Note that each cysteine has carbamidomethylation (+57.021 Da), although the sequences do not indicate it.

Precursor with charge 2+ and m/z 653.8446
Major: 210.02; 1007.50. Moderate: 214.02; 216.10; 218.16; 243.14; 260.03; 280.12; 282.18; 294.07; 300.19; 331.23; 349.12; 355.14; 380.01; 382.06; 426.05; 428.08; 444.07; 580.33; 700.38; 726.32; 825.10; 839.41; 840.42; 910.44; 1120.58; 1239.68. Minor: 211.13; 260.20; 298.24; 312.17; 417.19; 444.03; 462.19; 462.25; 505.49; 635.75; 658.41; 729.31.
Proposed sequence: SVIPAIDLYCR
Probability: 0.99
Modifications: only the fixed ones | Molecular formula: C58H95N15O17S | Bonds covered: 5 of 10 | Measured neutral mass: 1305.675 Da
Assigned peaks: 282.18 is b3-H2O | 300.19 is b3 | 726.32 is y5 | 839.41 is y6 | 910.44 is y7 | 1007.50 is y8 | 1120.58 is y9

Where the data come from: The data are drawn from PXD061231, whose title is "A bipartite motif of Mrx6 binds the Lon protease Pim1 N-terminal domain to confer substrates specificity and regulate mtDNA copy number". The sample was obtained from Saccharomyces cerevisiae. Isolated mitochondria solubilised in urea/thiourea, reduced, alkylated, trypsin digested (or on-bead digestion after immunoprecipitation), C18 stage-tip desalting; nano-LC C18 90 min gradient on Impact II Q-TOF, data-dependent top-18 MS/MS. Recorded for this sample: material: mitochondria. Enzyme used for proteolysis: trypsin. Spectra from impact II. Fragments with a clear isotope pattern were recalculated as singly charged ions.